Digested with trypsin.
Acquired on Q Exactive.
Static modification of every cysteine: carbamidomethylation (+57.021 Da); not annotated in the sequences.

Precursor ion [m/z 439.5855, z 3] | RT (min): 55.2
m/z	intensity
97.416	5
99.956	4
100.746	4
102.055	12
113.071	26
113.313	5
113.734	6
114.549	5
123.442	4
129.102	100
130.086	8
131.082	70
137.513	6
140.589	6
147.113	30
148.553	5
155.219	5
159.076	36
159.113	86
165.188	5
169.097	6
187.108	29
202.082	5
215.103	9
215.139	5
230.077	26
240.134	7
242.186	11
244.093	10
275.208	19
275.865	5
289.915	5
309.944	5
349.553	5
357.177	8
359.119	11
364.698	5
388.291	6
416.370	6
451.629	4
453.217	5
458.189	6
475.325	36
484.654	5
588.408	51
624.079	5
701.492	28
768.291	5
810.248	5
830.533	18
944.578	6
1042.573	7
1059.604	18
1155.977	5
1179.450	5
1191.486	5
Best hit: ASVDNEILSLKK 0.99
Elemental formula: C57H101N15O20; Explained intensity: 80%; Bond coverage: 10 of 11; Precursor neutral mass: 1315.735 Da
Explained peaks:
m/z 147.113: y1+
m/z 275.208: y2+
m/z 388.291: y3+
m/z 475.325: y4+
m/z 588.408: y5+
m/z 701.492: y6+
m/z 830.533: y7+
m/z 944.578: y8+
m/z 1059.604: y9+
m/z 159.076: b2+
m/z 129.102: y1-H2O+
m/z 130.086: y1-NH3+
m/z 1042.573: y9-NH3+
m/z 240.134: b3-H2O+
m/z 131.082: a2+
m/z 159.113: int. SV-CO
m/z 169.097: int. SV-H2O
m/z 187.108: int. SV
m/z 202.082: int. DN-CO
m/z 215.103: int. VD
m/z 230.077: int. DN
m/z 242.186: int. LK
m/z 244.093: int. NE
m/z 357.177: int. NEI
m/z 359.119: int. DNE
m/z 458.189: int. VDNE
m/z 102.055: immonium E